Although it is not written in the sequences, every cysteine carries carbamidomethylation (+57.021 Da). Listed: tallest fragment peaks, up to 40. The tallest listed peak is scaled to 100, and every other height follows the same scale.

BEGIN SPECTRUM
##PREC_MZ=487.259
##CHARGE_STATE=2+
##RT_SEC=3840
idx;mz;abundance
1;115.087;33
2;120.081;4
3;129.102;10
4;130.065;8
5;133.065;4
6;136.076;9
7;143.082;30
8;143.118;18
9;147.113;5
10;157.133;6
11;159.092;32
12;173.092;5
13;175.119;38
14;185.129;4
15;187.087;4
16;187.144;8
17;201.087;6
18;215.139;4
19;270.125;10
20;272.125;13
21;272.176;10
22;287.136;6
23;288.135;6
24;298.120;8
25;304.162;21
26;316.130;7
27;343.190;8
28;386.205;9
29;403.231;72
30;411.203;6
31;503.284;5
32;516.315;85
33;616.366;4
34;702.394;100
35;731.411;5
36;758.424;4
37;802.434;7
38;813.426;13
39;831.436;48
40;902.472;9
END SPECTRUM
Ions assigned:
mz,ion
175.119,y1
304.162,y2
403.231,y3
516.315,y4
702.394,y5
831.436,y6
902.472,y7
143.082,b2
272.125,b3
287.136,y2-NH3
386.205,y3-NH3
343.190,y5-NH3^2+
813.426,y6-H2O
115.087,a2
173.092,int(AE-CO)
201.087,int(AE)
288.135,int(EW-CO)
298.120,int(EW-H2O)
316.130,int(EW)
159.092,imm(W)
Sequences that fit: {"AAEWIVER": "99%"}
Modifications: none
Intensity explained: 80%
Protein: Conserved protein (Rv1770, O06803)
Position in protein: 63-70
Species: Mycobacterium tuberculosis
Order not shown by the fragments: none

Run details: In terms of species, the sample is from Mycobacterium tuberculosis H37Rv. Enzymatic digestion was performed using trypsin. The peptides were measured on Orbitrap Eclipse.